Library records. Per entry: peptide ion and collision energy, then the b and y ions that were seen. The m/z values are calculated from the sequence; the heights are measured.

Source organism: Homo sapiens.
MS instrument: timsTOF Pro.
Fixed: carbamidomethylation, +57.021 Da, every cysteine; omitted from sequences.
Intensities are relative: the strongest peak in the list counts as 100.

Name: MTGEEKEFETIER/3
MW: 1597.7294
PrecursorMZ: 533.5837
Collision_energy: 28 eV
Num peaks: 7
518.293 72 y4
647.336 66 y5
683.828 100 y11++
734.352 74 y12++
794.404 51 y6
923.447 37 y7
1051.542 36 y8

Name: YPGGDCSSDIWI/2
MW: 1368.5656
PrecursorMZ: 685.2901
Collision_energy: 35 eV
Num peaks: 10
261.123 35 b2
318.181 46 y2
431.265 50 y3
490.193 19 b5
650.224 28 b6
737.256 27 b7
824.288 21 b8
939.315 100 b9
1052.399 23 b10
1238.478 33 b11

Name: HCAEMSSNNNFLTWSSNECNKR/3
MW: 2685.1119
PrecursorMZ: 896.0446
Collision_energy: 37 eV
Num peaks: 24
298.097 37 b2
454.206 73 y7++
498.177 50 b4
516.187 86 b9++
573.209 60 b10++
629.217 60 b5
646.743 13 b11++
703.285 55 b12++
706.330 46 y5
753.809 100 b13++
771.362 50 y12++
803.281 37 b7
820.373 36 y6
890.364 58 b15++
907.405 34 y7
994.437 10 y8
1031.367 31 b9
1145.410 25 b10
1180.516 28 y9
1195.018 42 y20++
1275.034 45 y21++
1281.564 27 y10
1292.478 5 b11
1394.648 31 y11

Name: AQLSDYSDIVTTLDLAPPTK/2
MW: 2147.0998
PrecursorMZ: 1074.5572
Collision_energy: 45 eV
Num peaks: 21
313.187 43 b3
345.213 24 y3
400.219 28 b4
442.266 100 y4
513.303 32 y5
515.246 22 b5
626.387 16 y6
678.309 37 b6
741.414 27 y7
765.341 40 b7
854.498 18 y8
880.368 30 b8
955.546 35 y9
993.452 21 b9
1056.594 28 y10
1092.521 14 b10
1155.662 58 y11
1268.746 27 y12
1383.773 20 y13
1470.805 14 y14
1633.868 21 y15

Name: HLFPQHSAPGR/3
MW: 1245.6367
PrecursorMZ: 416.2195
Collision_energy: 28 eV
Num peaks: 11
251.150 85 b2
312.169 100 b5++
312.664 85 y6++
329.193 59 y3
398.219 47 b3
487.262 55 y5
495.271 24 b4
623.330 39 b5
624.321 52 y6
752.380 39 y7
849.433 44 y8

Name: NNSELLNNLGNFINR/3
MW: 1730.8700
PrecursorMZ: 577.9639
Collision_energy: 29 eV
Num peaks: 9
445.168 56 b4
558.252 100 b5
663.357 44 y5
671.336 33 b6
720.379 55 y6
785.379 39 b7
833.463 72 y7
899.422 74 b8
1061.549 68 y9

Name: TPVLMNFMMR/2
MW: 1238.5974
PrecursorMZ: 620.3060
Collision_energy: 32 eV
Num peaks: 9
298.176 12 b3
437.200 37 y3
584.268 41 y4
698.311 100 y5
803.412 32 b7
829.352 70 y6
942.436 54 y7
1041.504 22 y8
1138.557 36 y9

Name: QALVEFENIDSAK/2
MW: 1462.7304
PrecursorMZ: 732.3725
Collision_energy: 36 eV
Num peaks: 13
305.182 100 y3
313.187 64 b3
412.255 61 b4
420.209 55 y4
533.293 57 y5
541.298 87 b5
647.336 82 y6
776.378 39 y7
923.447 53 y8
1052.490 27 y9
1151.558 56 y10
1264.642 24 y11
1335.679 48 y12

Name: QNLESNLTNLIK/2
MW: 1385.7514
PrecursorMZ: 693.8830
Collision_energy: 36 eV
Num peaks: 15
243.109 13 b2
260.197 38 y2
356.193 31 b3
373.281 34 y3
485.235 100 b4
487.324 31 y4
588.372 56 y5
686.310 37 b6
701.456 61 y6
815.499 65 y7
900.442 11 b8
902.531 58 y8
1031.573 51 y9
1144.657 34 y10
1258.700 29 y11

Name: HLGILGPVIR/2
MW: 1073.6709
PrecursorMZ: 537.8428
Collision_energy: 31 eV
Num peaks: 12
251.150 35 b2
288.203 20 y2
421.256 24 b4
484.324 16 y4
534.340 9 b5
541.346 22 y5
591.361 12 b6
654.430 46 y6
767.514 23 y7
787.482 12 b8
824.535 100 y8
937.619 51 y9

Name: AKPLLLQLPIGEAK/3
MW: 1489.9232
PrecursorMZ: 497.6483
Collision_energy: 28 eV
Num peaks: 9
404.214 41 y4
517.298 51 y5
523.360 51 b5
614.351 100 y6
636.444 84 b6
727.435 33 y7
764.503 49 b7
855.493 43 y8
968.578 26 y9

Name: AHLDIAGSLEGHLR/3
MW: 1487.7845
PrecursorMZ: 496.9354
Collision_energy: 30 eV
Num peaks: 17
209.103 53 b2
288.203 58 y2
425.262 22 y3
437.214 80 b4
482.283 100 y4
550.298 18 b5
611.326 65 y5
621.336 35 b6
678.357 24 b7
724.410 51 y6
765.389 56 b8
811.442 20 y7
868.464 31 y8
939.501 49 y9
1052.585 39 y10
1064.537 4 b11
1167.612 23 y11

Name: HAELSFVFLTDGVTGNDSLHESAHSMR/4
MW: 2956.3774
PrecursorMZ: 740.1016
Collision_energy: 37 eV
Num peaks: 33
209.103 30 b2
301.147 28 y5++
338.146 72 b3
343.169 50 b6++
451.230 41 b4
477.714 49 y8++
522.779 87 b9++
530.250 32 y4
534.256 92 y9++
538.262 45 b5
573.303 59 b10++
601.287 56 y5
685.330 45 b6
688.320 86 y6
692.307 41 y12++
720.818 50 y13++
759.385 36 b14++
771.342 100 y14++
784.399 87 b7
817.362 53 y7
820.876 38 y15++
849.387 40 y16++
906.900 43 y17++
931.467 55 b8
954.421 52 y8
957.424 31 y18++
1002.489 27 b19++
1013.966 47 y19++
1044.551 32 b9
1067.505 45 y9
1154.537 17 y10
1269.564 25 y11
1541.676 26 y14

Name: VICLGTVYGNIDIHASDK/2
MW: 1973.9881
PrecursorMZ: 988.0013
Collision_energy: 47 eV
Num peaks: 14
486.274 90 b4
543.296 61 b5
557.268 44 y5
644.344 16 b6
670.352 100 y6
743.412 48 b7
785.379 59 y7
898.463 61 y8
1069.527 39 y10
1232.591 91 y11
1331.659 23 y12
1432.707 35 y13
1489.728 42 y14
1602.812 7 y15